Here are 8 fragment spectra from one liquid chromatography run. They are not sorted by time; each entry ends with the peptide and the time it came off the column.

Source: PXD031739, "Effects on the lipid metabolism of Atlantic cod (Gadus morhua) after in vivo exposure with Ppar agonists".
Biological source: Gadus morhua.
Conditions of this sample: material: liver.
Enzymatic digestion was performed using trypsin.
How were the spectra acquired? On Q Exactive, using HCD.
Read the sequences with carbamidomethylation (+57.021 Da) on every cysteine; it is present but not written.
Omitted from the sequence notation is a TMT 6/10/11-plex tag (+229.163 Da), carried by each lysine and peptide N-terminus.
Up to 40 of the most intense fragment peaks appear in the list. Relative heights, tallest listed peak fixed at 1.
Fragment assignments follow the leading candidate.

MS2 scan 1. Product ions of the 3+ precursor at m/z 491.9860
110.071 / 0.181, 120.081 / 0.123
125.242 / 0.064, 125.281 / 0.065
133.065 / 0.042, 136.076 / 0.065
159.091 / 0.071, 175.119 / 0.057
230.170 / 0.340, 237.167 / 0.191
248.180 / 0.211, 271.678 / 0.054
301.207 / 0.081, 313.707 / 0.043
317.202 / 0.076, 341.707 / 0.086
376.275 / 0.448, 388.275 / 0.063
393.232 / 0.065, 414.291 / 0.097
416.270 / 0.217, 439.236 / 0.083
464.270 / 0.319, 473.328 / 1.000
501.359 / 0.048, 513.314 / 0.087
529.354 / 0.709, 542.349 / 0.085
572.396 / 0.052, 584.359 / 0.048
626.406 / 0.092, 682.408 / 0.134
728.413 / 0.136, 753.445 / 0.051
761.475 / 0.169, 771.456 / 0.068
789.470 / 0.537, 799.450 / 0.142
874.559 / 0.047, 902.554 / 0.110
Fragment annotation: {"376.275": "y1", "473.328": "y2", "237.167": "y2^2", "572.396": "y3", "317.202": "b1", "416.270": "b2", "529.354": "b3", "626.406": "b4", "789.470": "b5", "902.554": "b6", "771.456": "b5-H2O", "388.275": "a2", "501.359": "a3", "761.475": "a5", "874.559": "a6", "136.076": "imm Y", "230.170": "whole tag"}
Interpretation: SVLPYLVPK (99%)
Elution time: 72.9 minutes

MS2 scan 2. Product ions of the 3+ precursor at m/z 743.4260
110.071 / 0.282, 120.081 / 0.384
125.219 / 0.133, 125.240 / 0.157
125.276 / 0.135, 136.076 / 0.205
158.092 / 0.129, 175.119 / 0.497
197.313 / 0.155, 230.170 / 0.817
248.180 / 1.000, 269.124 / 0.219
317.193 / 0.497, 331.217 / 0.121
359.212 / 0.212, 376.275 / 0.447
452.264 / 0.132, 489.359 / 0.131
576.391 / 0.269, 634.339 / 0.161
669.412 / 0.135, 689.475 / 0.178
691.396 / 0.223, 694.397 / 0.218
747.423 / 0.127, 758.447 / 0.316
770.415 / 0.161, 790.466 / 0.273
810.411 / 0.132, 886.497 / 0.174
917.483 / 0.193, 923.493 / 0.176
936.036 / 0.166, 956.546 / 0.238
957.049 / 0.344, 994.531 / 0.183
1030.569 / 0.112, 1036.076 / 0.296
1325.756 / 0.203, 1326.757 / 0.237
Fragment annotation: {"175.119": "y1", "317.193": "y3", "770.415": "y8", "917.483": "y9", "1030.569": "y10", "1325.756": "y13", "359.212": "b1", "634.339": "b4", "747.423": "b5", "452.264": "b6^2", "758.447": "b12^2", "956.546": "b16^2", "158.092": "y1-NH3", "886.497": "b6-NH3", "331.217": "a1", "120.081": "imm F", "230.170": "whole tag", "957.049": "b16^2+i", "1326.757": "y13+i"}
Interpretation: EAGFLRPVVIFGPIADAAR (90%)
Elution time: 79.2 minutes

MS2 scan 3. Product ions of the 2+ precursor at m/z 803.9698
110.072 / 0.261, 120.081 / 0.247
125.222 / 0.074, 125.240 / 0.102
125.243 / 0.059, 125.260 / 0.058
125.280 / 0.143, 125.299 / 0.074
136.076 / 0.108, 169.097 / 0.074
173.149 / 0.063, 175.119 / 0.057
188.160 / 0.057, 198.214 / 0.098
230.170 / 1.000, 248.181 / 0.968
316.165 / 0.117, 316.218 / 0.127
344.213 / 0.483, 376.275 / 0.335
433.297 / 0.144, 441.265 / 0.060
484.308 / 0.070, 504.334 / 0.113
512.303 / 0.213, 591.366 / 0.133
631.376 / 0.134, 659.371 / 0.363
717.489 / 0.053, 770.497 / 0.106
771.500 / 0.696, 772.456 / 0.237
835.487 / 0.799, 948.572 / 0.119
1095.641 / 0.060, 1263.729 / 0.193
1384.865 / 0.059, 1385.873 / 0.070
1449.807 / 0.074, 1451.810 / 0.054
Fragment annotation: {"376.275": "y1", "433.297": "y2", "504.334": "y3", "591.366": "y4", "835.487": "y6", "948.572": "y7", "1095.641": "y8", "1263.729": "y10", "344.213": "b1", "441.265": "b2", "512.303": "b3", "659.371": "b4", "772.456": "b5", "316.218": "a1", "484.308": "a3", "631.376": "a4", "169.097": "int(PA)", "316.165": "int(PAF)", "120.081": "imm F", "230.170": "whole tag"}
Interpretation: NPAFLPFSAGK (99%)
Elution time: 70.3 minutes

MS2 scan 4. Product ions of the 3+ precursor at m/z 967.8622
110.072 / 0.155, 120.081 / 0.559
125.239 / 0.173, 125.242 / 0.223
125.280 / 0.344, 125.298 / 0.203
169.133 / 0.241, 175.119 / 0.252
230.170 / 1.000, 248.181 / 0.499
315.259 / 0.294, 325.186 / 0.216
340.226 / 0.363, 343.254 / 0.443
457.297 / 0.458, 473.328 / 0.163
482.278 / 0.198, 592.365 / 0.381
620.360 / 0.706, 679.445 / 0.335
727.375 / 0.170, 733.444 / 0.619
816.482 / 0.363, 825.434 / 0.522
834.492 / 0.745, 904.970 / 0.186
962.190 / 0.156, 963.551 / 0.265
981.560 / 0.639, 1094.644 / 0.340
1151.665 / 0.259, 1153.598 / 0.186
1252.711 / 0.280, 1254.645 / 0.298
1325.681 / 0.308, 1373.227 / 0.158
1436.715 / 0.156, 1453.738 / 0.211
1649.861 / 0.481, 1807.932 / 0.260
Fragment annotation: {"175.119": "y1", "679.445": "y3", "340.226": "y3^2", "1153.598": "y7", "1254.645": "y8", "1325.681": "y9", "1453.738": "y10", "727.375": "y10^2", "1649.861": "y12", "825.434": "y12^2", "1807.932": "y14", "343.254": "b1", "457.297": "b2", "620.360": "b3", "733.444": "b4", "834.492": "b5", "981.560": "b6", "1094.644": "b7", "1151.665": "b8", "1252.711": "b9", "1436.715": "y10-NH3", "816.482": "b5-H2O", "963.551": "b6-H2O", "315.259": "a1", "592.365": "a3", "962.190": "precursor-NH3^3", "325.186": "int(PVQ)", "120.081": "imm F", "230.170": "whole tag"}
Interpretation: INYLTFIGTPVQATNMNDFKR (99%)
Elution time: 79.4 minutes

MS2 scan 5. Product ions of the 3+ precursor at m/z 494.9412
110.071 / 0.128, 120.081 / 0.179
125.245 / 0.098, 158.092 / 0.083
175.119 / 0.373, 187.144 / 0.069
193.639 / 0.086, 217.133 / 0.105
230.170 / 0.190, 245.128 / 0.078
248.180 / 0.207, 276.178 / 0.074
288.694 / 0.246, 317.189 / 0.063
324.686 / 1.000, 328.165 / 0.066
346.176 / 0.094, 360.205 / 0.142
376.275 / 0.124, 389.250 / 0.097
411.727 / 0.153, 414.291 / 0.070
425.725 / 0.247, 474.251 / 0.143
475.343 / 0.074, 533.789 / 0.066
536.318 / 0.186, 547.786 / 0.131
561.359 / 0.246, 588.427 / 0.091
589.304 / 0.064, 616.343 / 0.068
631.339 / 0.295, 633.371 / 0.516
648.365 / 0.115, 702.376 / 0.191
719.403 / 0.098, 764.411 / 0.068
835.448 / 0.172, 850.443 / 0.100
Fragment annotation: {"175.119": "y1", "389.250": "y3", "536.318": "y4", "633.371": "y5", "317.189": "y5^2", "764.411": "y6", "835.448": "y7", "193.639": "b1^2", "648.365": "b3", "324.686": "b3^2", "719.403": "b4", "360.205": "b4^2", "850.443": "b5", "425.725": "b5^2", "474.251": "b6^2", "547.786": "b7^2", "158.092": "y1-NH3", "616.343": "y5-NH3", "631.339": "b3-NH3", "702.376": "b4-NH3", "589.304": "b8-H2O^2", "217.133": "int(PF-CO)", "245.128": "int(PF)", "328.165": "int(PFT-H2O)", "346.176": "int(PFT)", "120.081": "imm F", "230.170": "whole tag"}
Interpretation: RFDAMPFTLR (99%)
Elution time: 60.9 minutes

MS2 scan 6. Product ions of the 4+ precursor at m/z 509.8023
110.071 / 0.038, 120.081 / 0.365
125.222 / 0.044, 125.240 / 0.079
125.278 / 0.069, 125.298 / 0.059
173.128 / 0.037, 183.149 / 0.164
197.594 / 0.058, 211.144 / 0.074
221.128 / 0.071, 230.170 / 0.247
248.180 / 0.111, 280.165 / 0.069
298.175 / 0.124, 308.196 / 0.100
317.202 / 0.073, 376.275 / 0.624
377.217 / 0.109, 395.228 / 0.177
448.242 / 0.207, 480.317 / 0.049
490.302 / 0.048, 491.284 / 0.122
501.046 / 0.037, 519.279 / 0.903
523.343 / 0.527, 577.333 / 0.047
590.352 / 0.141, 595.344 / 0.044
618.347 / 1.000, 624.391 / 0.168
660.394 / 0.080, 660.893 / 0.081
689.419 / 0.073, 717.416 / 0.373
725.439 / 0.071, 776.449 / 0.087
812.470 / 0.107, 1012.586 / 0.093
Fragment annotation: {"376.275": "y1", "523.343": "y2", "624.391": "y3", "725.439": "y4", "812.470": "y5", "1012.586": "y7", "660.394": "y10^2", "317.202": "b1", "448.242": "b2", "519.279": "b3", "618.347": "b4", "717.416": "b5", "491.284": "a3", "590.352": "a4", "689.419": "a5", "183.149": "int(PI-CO)", "211.144": "int(PI)", "280.165": "int(PIS-H2O)", "298.175": "int(PIS)", "308.196": "int(PPI)", "395.228": "int(PPIS)", "595.344": "int(PPISLS)", "120.081": "imm F", "230.170": "whole tag", "660.893": "y10^2+i"}
Interpretation: SMAVVPPISLSTTFK (99%)
Elution time: 79.2 minutes

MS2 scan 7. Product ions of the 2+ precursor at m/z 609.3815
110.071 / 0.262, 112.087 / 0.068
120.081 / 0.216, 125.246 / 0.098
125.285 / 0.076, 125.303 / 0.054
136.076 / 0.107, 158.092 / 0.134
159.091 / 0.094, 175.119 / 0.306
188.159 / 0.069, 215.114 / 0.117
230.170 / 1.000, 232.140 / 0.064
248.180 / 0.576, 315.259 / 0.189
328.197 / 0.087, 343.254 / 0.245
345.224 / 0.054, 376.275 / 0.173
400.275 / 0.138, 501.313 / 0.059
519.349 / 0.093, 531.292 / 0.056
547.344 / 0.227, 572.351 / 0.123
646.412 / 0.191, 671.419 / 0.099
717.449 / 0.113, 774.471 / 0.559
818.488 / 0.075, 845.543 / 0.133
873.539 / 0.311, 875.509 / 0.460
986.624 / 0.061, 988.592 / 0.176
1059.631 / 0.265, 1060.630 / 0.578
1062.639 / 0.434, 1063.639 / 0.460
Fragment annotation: {"175.119": "y1", "232.140": "y2", "345.224": "y3", "501.313": "y5", "572.351": "y6", "671.419": "y7", "818.488": "y8", "875.509": "y9", "343.254": "b1", "400.275": "b2", "547.344": "b3", "646.412": "b4", "717.449": "b5", "774.471": "b6", "873.539": "b7", "986.624": "b8", "158.092": "y1-NH3", "215.114": "y2-NH3", "328.197": "y3-NH3", "315.259": "a1", "519.349": "a3", "845.543": "a7", "112.087": "imm R-NH3", "120.081": "imm F", "230.170": "whole tag"}
Interpretation: LGFVAGVIGR (99%)
Elution time: 73.1 minutes

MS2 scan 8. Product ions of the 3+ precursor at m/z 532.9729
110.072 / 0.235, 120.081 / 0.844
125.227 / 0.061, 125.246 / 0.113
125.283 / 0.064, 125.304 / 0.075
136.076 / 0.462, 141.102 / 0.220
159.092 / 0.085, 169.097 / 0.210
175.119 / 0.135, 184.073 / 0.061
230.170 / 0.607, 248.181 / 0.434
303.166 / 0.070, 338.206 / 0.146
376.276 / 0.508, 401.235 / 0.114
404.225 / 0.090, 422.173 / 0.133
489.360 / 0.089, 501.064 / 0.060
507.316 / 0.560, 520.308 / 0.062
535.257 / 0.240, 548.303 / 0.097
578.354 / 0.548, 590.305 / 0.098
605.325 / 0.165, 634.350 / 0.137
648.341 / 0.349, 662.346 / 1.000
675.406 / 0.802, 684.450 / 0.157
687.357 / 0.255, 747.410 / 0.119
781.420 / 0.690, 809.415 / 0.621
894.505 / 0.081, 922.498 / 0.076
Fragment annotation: {"376.276": "y1", "507.316": "y2", "578.354": "y3", "675.406": "y4", "338.206": "y4^2", "401.235": "b3", "548.303": "b4", "605.325": "b5", "662.346": "b6", "809.415": "b7", "922.498": "b8", "520.308": "a4", "634.350": "a6", "781.420": "a7", "894.505": "a8", "141.102": "int(PA-CO)", "169.097": "int(PA)", "120.081": "imm F", "230.170": "whole tag"}
Interpretation: GGGFGGFLPAMK (99%)
Elution time: 75.6 minutes